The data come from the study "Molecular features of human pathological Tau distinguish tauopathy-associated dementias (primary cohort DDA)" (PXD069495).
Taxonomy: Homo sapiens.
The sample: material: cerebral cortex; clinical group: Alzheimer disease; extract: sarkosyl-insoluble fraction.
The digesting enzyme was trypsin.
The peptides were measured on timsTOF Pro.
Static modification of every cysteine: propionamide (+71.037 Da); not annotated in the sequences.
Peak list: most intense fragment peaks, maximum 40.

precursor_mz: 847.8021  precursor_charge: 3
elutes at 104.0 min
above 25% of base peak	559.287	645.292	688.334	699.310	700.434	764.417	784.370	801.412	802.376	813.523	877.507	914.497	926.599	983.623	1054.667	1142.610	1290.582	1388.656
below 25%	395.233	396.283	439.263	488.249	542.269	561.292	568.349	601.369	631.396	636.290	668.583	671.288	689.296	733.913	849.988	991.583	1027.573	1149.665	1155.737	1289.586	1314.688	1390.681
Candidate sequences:
1. EGVCAASLPTTMGVVAGILVQNVLK | probable, 90%
Modified residues: only the fixed ones; Chemical formula: C111H193N29O34S2; Theoretical neutral mass: 2540.3706 Da; Precursor mass error: +5.4 ppm; Observed mass: 2540.384 Da
Explained peaks: 813.52 y7; 983.62 y9; 700.43 y6; 1054.67 y10; 926.60 y8; 1388.66 b14; 784.37 b8-H2O; 802.38 b8; 671.29 b7-H2O; 601.37 y5; 1289.59 b13; 689.30 b7